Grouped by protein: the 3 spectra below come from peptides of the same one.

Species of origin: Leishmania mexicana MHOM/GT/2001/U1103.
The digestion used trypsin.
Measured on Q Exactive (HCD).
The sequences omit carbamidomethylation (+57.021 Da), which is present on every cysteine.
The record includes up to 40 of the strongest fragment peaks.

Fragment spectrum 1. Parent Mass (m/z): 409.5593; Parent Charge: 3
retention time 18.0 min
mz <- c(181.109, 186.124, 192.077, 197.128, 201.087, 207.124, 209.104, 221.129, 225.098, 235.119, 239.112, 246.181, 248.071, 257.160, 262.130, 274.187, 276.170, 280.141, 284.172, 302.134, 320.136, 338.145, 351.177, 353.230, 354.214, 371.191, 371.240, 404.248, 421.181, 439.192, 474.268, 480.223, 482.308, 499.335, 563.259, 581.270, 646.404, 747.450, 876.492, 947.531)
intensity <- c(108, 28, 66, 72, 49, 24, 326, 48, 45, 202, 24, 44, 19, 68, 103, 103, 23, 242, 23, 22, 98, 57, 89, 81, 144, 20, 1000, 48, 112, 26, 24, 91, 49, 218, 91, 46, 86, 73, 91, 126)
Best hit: AAHAETFKPVR
Confidence: 98%
Ions assigned:
181.11  internal-AH-CO
186.12  y(3)^2+
197.13  internal-PV
201.09  internal-AE
209.10  internal-AH
257.16  y(2)-NH3
262.13  b(3)-H2O
274.19  y(2)
276.17  internal-FK
280.14  b(3)
302.13  internal-AET
320.14  internal-HAE-H2O
338.15  internal-HAE
351.18  b(4)
353.23  y(3)-H2O
354.21  y(3)-NH3
371.24  y(3)
439.19  internal-HAET
474.27  y(8)^2+
480.22  b(5)
482.31  y(4)-NH3
499.34  y(4)
563.26  b(6)-H2O
581.27  b(6)
646.40  y(5)
747.45  y(6)
876.49  y(7)
947.53  y(8)

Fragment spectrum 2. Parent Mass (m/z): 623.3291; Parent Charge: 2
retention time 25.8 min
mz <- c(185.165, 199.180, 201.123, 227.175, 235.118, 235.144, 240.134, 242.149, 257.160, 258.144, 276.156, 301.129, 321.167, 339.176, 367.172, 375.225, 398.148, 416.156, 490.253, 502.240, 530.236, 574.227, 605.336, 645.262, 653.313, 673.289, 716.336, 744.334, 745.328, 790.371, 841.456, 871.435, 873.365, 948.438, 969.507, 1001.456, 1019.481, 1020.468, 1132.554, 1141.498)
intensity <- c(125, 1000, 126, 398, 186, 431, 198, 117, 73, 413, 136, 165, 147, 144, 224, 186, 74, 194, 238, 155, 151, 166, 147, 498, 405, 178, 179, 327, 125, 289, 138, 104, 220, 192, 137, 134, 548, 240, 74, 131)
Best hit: ILAGTHYDVEK
Confidence: 99%
Ions assigned:
199.18  a(2)
227.18  b(2)
242.15  internal-LAG
258.14  y(2)-H2O
276.16  y(2)
301.13  internal-HY
367.17  internal-AGTH
375.23  y(3)
416.16  internal-HYD
490.25  y(4)
653.31  y(5)
790.37  y(6)
871.44  b(8)
948.44  y(8)
1001.46  y(9)-H2O
1019.48  y(9)
1132.55  y(10)

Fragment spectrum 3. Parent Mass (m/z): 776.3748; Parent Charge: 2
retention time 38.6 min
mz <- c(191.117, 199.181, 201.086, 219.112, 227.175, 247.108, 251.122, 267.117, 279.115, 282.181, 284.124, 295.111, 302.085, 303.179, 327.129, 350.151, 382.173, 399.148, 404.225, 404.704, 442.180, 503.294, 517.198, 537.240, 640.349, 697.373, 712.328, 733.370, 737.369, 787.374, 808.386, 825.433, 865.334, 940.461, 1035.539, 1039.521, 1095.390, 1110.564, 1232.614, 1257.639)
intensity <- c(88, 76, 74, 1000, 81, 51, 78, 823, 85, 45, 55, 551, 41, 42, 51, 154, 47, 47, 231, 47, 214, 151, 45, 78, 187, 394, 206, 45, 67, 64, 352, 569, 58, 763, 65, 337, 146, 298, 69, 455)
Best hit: YMFAVDQGHVTQR
Confidence: 99%
Ions assigned:
191.12  internal-FA-CO
219.11  internal-FA
251.12  internal-MF-CO
267.12  a(2)
279.12  internal-MF
295.11  b(2)
303.18  y(2)
350.15  internal-MFA
404.23  y(3)
404.70  y(7)-NH3^2+
442.18  b(3)
503.29  y(4)
640.35  y(5)
697.37  y(6)
825.43  y(7)
940.46  y(8)
1039.52  y(9)
1110.56  y(10)
1257.64  y(11)

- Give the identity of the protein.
  Uncharacterized protein (LMXM_27_1950, E9AZ99).